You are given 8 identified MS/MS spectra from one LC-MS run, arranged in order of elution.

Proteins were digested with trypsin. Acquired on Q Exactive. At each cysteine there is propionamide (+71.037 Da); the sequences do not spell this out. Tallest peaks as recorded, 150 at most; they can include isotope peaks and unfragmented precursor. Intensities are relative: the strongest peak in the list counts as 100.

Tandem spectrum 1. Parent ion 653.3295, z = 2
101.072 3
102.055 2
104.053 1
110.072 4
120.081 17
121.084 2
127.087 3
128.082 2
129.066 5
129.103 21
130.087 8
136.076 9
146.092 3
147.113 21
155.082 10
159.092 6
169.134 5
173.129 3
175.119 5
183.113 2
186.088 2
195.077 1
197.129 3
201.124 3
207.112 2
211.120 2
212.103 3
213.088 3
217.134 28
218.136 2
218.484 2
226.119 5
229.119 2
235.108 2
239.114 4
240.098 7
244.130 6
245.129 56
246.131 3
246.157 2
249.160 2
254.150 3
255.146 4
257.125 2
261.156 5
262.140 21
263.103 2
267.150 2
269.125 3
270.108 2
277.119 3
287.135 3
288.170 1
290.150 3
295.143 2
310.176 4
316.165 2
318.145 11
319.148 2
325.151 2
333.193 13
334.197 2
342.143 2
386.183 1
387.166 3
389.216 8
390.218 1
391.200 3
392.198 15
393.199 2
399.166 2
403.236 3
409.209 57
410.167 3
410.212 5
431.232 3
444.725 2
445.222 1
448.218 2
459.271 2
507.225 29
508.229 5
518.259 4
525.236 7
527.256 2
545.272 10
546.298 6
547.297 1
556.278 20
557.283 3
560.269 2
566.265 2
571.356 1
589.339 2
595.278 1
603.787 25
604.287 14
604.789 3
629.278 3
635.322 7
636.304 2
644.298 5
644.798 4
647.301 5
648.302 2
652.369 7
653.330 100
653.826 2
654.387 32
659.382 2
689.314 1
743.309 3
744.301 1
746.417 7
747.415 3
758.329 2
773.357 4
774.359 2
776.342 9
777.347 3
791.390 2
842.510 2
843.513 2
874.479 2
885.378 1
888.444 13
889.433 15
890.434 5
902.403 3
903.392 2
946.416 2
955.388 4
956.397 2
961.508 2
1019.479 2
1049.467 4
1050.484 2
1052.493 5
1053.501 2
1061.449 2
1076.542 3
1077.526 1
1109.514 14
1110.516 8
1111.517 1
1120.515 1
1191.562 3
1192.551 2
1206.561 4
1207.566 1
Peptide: IDDSQSLSGNLR at M+1, probability 90%
Interpreted peaks: immonium Q at 101.07; y1 at 175.12; a2 at 201.12; b2 at 229.12; y4 at 459.27; y5 at 546.30; y5 isotope at 547.30; y6 at 659.38; y7 at 746.42; y7 isotope at 747.42; y8 at 874.48; y9 at 961.51; y10 at 1076.54; y11 at 1191.56

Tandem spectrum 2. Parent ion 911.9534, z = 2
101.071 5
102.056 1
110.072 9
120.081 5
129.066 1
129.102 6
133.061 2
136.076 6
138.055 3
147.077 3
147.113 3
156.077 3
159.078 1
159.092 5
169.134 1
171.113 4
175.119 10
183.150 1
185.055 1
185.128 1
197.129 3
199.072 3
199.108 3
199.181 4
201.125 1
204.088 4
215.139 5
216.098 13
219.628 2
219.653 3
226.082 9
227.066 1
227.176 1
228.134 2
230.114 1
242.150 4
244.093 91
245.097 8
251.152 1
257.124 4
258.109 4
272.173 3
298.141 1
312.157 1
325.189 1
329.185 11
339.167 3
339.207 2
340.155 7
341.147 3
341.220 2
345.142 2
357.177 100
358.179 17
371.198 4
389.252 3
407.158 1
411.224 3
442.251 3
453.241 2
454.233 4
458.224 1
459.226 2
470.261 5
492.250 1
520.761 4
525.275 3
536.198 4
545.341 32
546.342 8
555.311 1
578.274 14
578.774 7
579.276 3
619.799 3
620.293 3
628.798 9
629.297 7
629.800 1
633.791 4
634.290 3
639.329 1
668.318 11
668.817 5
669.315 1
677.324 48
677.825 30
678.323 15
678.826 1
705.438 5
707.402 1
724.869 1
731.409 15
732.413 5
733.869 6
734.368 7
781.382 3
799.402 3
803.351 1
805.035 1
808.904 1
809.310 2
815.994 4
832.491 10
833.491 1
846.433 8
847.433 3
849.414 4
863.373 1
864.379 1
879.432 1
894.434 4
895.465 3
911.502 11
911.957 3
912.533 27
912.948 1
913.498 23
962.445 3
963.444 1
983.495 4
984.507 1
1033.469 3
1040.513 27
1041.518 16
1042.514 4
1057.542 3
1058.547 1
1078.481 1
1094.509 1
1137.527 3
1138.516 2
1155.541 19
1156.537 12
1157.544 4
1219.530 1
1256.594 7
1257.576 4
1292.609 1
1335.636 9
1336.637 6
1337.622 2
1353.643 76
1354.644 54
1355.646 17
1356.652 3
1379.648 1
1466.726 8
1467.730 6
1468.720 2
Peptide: NEIIPTN[+0.9840]GHDADGVLTR, probability 99%
Interpreted peaks: immonium E at 102.06; immonium H at 110.07; internal PT-CO at 171.11; y1 at 175.12; internal LT-H2O at 197.13; internal PT at 199.11; internal II-CO at 199.18; internal LT at 215.14; a2 at 216.10; b2-H2O at 226.08; b2-NH3 at 227.07; internal II at 227.18; b2 at 244.09; b2 isotope at 245.10; a3 at 329.19; b3-H2O at 339.17; b3-NH3 at 340.16; b3 at 357.18; b3 isotope at 358.18; y3 at 389.25; b4 at 470.26; y9^2+ at 492.25; y10^2+ at 520.76; y5 at 545.34; y5 isotope at 546.34; y11^2+ at 578.27; y11^2+ isotope at 578.77; y11^2+ 2nd isotope at 579.28; y12-H2O^2+ at 619.80; y12^2+ at 628.80; y12^2+ isotope at 629.30; y12^2+ 2nd isotope at 629.80; y13-H2O^2+ at 668.32; y13-H2O^2+ isotope at 668.82; y13-H2O^2+ 2nd isotope at 669.32; y13^2+ at 677.32; y13^2+ isotope at 677.83; y13^2+ 2nd isotope at 678.32; y13^2+ 3rd isotope at 678.83; y7 at 731.41; y7 isotope at 732.41; y14^2+ at 733.87; y14^2+ isotope at 734.37; y8 at 846.43; y8 isotope at 847.43; parent^2+ at 911.96; y9 at 983.50; y9 isotope at 984.51; y10 at 1040.51; y10 isotope at 1041.52; y10 2nd isotope at 1042.51; y11-H2O at 1137.53; y11-NH3 at 1138.52; y11 at 1155.54; y11 isotope at 1156.54; y11 2nd isotope at 1157.54; y12 at 1256.59; y13-H2O at 1335.64; y13-H2O isotope at 1336.64; y13 at 1353.64; y13 isotope at 1354.64; y13 2nd isotope at 1355.65; y13 3rd isotope at 1356.65; y14 at 1466.73; y14 isotope at 1467.73

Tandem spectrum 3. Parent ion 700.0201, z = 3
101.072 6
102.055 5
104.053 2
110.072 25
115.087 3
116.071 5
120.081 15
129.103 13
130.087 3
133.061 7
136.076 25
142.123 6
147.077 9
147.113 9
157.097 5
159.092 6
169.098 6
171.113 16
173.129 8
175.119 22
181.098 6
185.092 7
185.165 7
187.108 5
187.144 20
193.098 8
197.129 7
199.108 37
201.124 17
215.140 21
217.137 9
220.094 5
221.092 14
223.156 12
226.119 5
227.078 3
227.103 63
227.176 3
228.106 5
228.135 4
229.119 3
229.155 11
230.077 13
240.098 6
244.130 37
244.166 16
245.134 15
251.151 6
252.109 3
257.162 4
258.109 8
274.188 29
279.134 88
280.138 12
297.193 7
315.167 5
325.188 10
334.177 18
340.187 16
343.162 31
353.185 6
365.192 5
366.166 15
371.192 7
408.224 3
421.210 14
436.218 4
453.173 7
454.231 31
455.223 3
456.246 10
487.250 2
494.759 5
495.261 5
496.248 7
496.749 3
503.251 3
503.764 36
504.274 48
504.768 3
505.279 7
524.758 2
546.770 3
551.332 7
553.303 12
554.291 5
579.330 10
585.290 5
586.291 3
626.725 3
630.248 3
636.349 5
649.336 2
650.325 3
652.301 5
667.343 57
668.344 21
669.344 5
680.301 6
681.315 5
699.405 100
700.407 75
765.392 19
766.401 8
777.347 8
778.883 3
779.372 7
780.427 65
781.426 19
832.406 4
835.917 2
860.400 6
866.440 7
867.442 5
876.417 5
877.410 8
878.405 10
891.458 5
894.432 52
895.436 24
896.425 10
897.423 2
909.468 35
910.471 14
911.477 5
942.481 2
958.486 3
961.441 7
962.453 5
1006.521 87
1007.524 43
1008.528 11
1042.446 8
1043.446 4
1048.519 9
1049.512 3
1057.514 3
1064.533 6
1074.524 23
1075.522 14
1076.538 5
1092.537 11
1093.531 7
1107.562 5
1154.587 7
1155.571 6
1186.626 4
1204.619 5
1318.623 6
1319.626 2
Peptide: ITLNHGEEPTPELYTEVR, probability 99%
Interpreted peaks: immonium E at 102.06; immonium H at 110.07; immonium Y at 136.08; internal PT-CO at 171.11; y1 at 175.12; internal PT-H2O at 181.10; a2 at 187.14; b2-H2O at 197.13; internal PT at 199.11; internal EV-CO at 201.12; b2 at 215.14; internal EP at 227.10; internal EP isotope at 228.11; internal LN at 228.14; internal EV at 229.12; y4-NH3^2+ at 244.13; internal NH at 252.11; y2-NH3 at 257.16; y2 at 274.19; y5^2+ at 334.18; internal PEL at 340.19; internal LNH at 365.19; internal HGEE at 453.17; y4-NH3 at 487.25; y8-H2O^2+ at 494.76; y8-H2O^2+ isotope at 495.26; b9^2+ at 496.25; b9^2+ isotope at 496.75; internal PELY at 503.25; y8^2+ at 503.76; y4 at 504.27; y4 isotope at 505.28; b10^2+ at 546.77; a5 at 551.33; y9^2+ at 554.29; b5 at 579.33; b6 at 636.35; y5-H2O at 649.34; y5 at 667.34; y5 isotope at 668.34; y5 2nd isotope at 669.34; b7 at 765.39; b7 isotope at 766.40; y6 at 780.43; y6 isotope at 781.43; a8 at 866.44; a8 isotope at 867.44; b8-H2O at 876.42; b8-NH3 at 877.41; y7-H2O at 891.46; b8 at 894.43; b8 isotope at 895.44; y7 at 909.47; y7 isotope at 910.47; y7 2nd isotope at 911.48; y8 at 1006.52; y8 isotope at 1007.52; y8 2nd isotope at 1008.53; a10 at 1064.53; b10-H2O at 1074.52; b10-H2O isotope at 1075.52; b10 at 1092.54; y9 at 1107.56; y10-H2O at 1186.63; y10 at 1204.62; b12 at 1318.62; b12 isotope at 1319.63

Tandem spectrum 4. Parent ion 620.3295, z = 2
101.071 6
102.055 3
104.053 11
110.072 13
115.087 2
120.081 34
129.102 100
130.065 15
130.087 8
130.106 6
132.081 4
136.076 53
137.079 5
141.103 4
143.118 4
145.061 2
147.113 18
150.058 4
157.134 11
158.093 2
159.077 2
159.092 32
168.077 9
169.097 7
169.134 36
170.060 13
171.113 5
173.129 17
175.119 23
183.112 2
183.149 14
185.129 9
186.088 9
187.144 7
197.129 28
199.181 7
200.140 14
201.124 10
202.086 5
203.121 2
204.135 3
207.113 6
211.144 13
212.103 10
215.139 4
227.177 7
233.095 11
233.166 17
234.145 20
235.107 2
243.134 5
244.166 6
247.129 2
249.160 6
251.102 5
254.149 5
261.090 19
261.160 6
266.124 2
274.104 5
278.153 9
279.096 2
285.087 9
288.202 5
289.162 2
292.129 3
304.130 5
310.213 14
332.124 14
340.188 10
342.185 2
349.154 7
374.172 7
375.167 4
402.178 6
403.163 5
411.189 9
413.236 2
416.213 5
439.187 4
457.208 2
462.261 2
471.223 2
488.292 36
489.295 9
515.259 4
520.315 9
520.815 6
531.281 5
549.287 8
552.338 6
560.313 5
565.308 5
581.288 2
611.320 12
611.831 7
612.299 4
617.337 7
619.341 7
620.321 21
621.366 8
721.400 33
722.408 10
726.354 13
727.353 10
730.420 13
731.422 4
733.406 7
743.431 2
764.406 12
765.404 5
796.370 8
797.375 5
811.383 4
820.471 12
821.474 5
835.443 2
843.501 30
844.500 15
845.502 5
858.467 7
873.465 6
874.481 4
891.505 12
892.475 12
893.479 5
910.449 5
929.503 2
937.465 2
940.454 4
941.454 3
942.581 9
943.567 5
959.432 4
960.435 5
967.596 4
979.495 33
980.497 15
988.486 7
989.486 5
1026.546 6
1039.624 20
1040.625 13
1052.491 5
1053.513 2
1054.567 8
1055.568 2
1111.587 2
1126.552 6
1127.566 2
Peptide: QGYAVGVNYLR, probability 90%
Interpreted peaks: a1 at 101.07; immonium Y at 136.08; immonium Y isotope at 137.08; a2 at 158.09; b2-H2O at 168.08; y1 at 175.12; b2 at 186.09; y2 at 288.20; b3-NH3 at 332.12; b3 at 349.15; b4-H2O at 402.18; b4-NH3 at 403.16; y4 at 565.31; parent-H2O^2+ at 611.32; y6 at 721.40; y6 isotope at 722.41; y7 at 820.47; y7 isotope at 821.47; y8-NH3 at 874.48; y8 at 891.51; y9 at 1054.57; y9 isotope at 1055.57; y10 at 1111.59

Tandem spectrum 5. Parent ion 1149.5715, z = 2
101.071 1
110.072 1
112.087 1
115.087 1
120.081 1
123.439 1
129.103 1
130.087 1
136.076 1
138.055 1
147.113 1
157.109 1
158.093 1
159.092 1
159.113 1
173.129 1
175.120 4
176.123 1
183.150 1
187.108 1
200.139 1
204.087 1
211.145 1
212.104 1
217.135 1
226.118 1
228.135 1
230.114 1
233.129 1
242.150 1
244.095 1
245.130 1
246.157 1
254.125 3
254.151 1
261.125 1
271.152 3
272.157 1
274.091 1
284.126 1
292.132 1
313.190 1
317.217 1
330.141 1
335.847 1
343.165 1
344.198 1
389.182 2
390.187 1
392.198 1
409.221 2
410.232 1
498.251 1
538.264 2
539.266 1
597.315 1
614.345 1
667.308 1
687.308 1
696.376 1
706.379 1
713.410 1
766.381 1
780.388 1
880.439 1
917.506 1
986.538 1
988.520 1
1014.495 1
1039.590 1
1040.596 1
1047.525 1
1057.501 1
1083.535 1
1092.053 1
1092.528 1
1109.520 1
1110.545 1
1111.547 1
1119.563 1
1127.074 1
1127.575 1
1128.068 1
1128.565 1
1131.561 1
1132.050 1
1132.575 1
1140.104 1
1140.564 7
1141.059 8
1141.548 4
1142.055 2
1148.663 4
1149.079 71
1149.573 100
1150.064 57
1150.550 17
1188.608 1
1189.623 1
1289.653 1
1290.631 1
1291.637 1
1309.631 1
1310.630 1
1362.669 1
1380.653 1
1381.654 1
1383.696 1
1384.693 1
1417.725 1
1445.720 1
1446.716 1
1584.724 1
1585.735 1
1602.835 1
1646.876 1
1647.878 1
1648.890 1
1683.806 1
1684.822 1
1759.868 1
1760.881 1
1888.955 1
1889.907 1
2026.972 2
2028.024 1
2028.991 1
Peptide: NRPFVVGFAAETQNVEEYAR at M+1, probability 99%
Interpreted peaks: immonium Q at 101.07; immonium R-NH3 at 112.09; immonium F at 120.08; immonium Y at 136.08; y1-H2O at 157.11; y1-NH3 at 158.09; y1 at 175.12; y1 isotope at 176.12; internal TQ-H2O at 212.10; internal PF-CO at 217.14; internal TQ at 230.11; internal PF at 245.13; y2 at 246.16; b2-NH3 at 254.13; b2 at 271.15; b2 isotope at 272.16; internal PFV at 344.20; y3-NH3 at 392.20; y3 at 409.22; b4-NH3 at 498.25; y4 at 538.26; y4 isotope at 539.27; b5-NH3 at 597.32; b5 at 614.35; y5 at 667.31; b6-NH3 at 696.38; b6 at 713.41; y6 at 766.38; b16^2+ at 880.44; b8 at 917.51; b9 at 988.52; y19-NH3^2+ at 1083.54; y19^2+ at 1092.05; y9 at 1109.52; parent-NH3^2+ at 1140.56; parent-NH3^2+ isotope at 1141.06; parent^2+ at 1149.08; parent^2+ isotope at 1149.57; b11 at 1188.61; b12 at 1289.65; y11 at 1309.63; y11 isotope at 1310.63; y12 at 1380.65; y12 isotope at 1381.65; b13 at 1417.73; y14 at 1584.72; y14 isotope at 1585.74; y15 at 1683.81; y15 isotope at 1684.82; b16 at 1759.87; b16 isotope at 1760.88; b17 at 1888.96; y18 at 2026.97

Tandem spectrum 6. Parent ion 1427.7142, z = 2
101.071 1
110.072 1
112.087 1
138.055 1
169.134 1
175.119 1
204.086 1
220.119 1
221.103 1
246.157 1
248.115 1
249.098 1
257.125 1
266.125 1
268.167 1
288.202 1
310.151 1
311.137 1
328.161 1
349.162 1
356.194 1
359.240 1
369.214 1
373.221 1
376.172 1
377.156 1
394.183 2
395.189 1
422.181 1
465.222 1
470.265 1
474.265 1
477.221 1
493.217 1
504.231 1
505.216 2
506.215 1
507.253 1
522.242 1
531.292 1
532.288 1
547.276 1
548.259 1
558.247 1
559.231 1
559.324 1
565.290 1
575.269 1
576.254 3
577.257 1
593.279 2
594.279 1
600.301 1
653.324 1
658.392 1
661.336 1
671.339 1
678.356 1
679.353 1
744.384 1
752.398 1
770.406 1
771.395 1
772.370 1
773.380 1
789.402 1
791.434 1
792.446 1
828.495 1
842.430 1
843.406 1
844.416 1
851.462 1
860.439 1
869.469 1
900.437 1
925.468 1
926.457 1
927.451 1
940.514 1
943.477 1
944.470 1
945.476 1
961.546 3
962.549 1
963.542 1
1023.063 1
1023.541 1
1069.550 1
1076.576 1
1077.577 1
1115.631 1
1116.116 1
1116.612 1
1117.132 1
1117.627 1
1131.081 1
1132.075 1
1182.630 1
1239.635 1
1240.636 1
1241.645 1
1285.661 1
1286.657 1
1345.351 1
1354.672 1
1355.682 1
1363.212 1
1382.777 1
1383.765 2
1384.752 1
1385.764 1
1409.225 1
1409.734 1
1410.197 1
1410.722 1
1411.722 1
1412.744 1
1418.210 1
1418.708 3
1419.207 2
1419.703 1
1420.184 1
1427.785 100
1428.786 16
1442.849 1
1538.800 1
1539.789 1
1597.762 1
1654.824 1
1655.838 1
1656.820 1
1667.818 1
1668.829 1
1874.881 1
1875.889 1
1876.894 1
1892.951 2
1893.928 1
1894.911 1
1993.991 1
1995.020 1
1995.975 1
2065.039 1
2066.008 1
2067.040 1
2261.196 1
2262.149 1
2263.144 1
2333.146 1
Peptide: QHQQAPVATPQELADYDGIIFGTPTR at M+1, probability 99%
Interpreted peaks: a1 at 101.07; immonium H at 110.07; immonium R-NH3 at 112.09; y1 at 175.12; b2-H2O at 248.12; b2-NH3 at 249.10; internal QQ at 257.13; b2 at 266.13; internal APV at 268.17; internal QQA at 328.16; y3-NH3 at 356.19; internal PVAT at 369.21; y3 at 373.22; b3-H2O at 376.17; b3-NH3 at 377.16; b3 at 394.18; b3 isotope at 395.19; internal HQQA at 465.22; y4 at 474.27; b4-H2O at 504.23; b4-NH3 at 505.22; b4-NH3 isotope at 506.22; b4 at 522.24; y5 at 531.29; b5-H2O at 575.27; b5-NH3 at 576.25; b5-NH3 isotope at 577.26; b5 at 593.28; b5 isotope at 594.28; y6-NH3 at 661.34; y6 at 678.36; b7-H2O at 771.40; b7-NH3 at 772.37; b7-NH3 isotope at 773.38; b7 at 789.40; y7 at 791.43; b8-H2O at 842.43; b8-NH3 at 843.41; b8-NH3 isotope at 844.42; b8 at 860.44; b9-H2O at 943.48; b9-NH3 at 944.47; b9-NH3 isotope at 945.48; y9 at 961.55; y9 isotope at 962.55; y10 at 1076.58; y10 isotope at 1077.58; y21^2+ at 1131.08; y11 at 1239.64; y11 isotope at 1240.64; y11 2nd isotope at 1241.65; y24-H2O^2+ at 1285.66; y12 at 1354.67; y12 isotope at 1355.68; parent-H2O^2+ at 1418.21; parent-NH3^2+ at 1418.71; parent-NH3^2+ isotope at 1419.21; parent-NH3^2+ 2nd isotope at 1419.70; y14 at 1538.80; b15-NH3 at 1597.76; y15 at 1667.82; y15 isotope at 1668.83; b17-H2O at 1874.88; y17-NH3 at 1875.89; y17-NH3 isotope at 1876.89; y17 at 1892.95; y18 at 1993.99; y19 at 2065.04

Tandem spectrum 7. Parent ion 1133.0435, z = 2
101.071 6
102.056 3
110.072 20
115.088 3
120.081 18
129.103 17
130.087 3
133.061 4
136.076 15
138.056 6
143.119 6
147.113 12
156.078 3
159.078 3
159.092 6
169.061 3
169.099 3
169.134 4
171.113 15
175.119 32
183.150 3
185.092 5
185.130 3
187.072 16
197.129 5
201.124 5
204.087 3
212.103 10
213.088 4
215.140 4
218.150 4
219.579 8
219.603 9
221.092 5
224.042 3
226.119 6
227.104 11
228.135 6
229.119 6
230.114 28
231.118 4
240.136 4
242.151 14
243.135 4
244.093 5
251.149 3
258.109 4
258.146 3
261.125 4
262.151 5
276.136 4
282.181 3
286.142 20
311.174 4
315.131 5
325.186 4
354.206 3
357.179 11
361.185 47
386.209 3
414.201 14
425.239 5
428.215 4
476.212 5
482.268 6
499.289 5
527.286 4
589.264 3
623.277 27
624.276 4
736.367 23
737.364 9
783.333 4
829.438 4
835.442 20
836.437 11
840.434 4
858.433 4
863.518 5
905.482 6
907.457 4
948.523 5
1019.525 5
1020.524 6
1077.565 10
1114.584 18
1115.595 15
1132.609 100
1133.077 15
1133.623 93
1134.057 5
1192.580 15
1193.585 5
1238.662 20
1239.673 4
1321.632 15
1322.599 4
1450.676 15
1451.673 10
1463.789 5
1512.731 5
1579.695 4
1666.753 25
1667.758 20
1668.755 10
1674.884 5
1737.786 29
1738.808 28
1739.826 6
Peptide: GEVAGIASEEEDEIVIFDGER at M+1, probability 90%
Interpreted peaks: immonium E at 102.06; immonium F at 120.08; internal VA-CO at 143.12; a2 at 159.08; b2-H2O at 169.06; internal VA at 171.11; y1 at 175.12; internal IA at 185.13; b2 at 187.07; internal EV-CO at 201.12; internal EI-CO at 215.14; internal VAG at 228.14; internal EV at 229.12; internal AGI at 242.15; internal EI at 243.14; a3 at 258.15; b3 at 286.14; b4 at 357.18; y3 at 361.19; b5 at 414.20; y4 at 476.21; a6 at 499.29; b6 at 527.29; y5 at 623.28; y5 isotope at 624.28; y6 at 736.37; y7 at 835.44; y8 at 948.52; y9 at 1077.57; y10 at 1192.58; y10 isotope at 1193.59; y11 at 1321.63; y12 at 1450.68; y12 isotope at 1451.67; y14 at 1666.75; y14 isotope at 1667.76; y14 2nd isotope at 1668.76; y15 at 1737.79

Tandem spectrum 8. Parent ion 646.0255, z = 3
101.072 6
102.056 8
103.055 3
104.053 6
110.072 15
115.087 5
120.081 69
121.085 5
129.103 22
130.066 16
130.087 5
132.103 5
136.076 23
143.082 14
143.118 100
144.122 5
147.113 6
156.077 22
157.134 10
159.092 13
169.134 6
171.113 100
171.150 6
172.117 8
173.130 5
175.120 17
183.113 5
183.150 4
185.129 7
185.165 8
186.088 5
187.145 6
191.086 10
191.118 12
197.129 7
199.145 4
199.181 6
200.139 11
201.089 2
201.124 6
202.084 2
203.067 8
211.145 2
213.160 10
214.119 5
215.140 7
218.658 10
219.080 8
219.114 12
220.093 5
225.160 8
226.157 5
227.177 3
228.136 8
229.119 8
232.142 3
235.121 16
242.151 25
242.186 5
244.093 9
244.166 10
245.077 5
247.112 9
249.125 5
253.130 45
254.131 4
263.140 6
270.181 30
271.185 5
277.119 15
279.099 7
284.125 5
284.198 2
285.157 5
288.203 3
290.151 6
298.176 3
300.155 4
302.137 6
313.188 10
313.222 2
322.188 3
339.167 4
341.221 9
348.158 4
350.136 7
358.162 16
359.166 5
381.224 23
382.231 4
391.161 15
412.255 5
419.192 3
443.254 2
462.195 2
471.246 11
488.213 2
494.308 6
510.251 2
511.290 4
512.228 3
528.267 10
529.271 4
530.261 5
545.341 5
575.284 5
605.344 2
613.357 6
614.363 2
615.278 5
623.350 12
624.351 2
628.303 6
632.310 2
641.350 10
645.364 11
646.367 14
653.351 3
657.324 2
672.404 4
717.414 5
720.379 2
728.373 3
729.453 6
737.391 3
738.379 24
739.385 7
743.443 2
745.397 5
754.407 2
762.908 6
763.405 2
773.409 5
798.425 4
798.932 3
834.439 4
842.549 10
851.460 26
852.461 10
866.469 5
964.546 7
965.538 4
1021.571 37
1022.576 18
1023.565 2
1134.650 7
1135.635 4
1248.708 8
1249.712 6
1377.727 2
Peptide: AVVAAFENLGLLDEIKPH, probability 99%
Interpreted peaks: immonium E at 102.06; immonium H at 110.07; internal AA-CO at 115.09; immonium F at 120.08; immonium F isotope at 121.09; internal AA at 143.08; a2 at 143.12; a2 isotope at 144.12; y1 at 156.08; b2 at 171.11; internal VV-CO at 171.15; b2 isotope at 172.12; y3^2+ at 191.12; internal VV at 199.15; internal LL-CO at 199.18; internal NL-CO at 200.14; internal LD-CO at 201.12; internal AF at 219.11; internal KP at 226.16; internal LL at 227.18; internal NL at 228.14; internal LD at 229.12; y2-H2O at 235.12; internal VAA at 242.15; a3 at 242.19; internal EN at 244.09; internal DE at 245.08; internal FE-CO at 249.13; y2 at 253.13; y2 isotope at 254.13; b3 at 270.18; b3 isotope at 271.19; internal FE at 277.12; internal LGL at 284.20; internal NLG at 285.16; internal AAF at 290.15; a4 at 313.22; b4 at 341.22; internal AFE at 348.16; internal LDE at 358.16; internal LDE isotope at 359.17; y3 at 381.22; y3 isotope at 382.23; internal FEN at 391.16; b5 at 412.26; internal AAFE at 419.19; internal LLDE at 471.25; y4 at 494.31; y9^2+ at 511.29; y5-H2O at 605.34; y5 at 623.35; y5 isotope at 624.35; y6-H2O at 720.38; y6 at 738.38; y6 isotope at 739.39; y13^2+ at 762.91; y13^2+ isotope at 763.41; y14^2+ at 798.43; y14^2+ isotope at 798.93; y7-NH3 at 834.44; y7 at 851.46; y7 isotope at 852.46; y8 at 964.55; y9 at 1021.57; y9 isotope at 1022.58; y10 at 1134.65; y11 at 1248.71; y11 isotope at 1249.71; y12 at 1377.73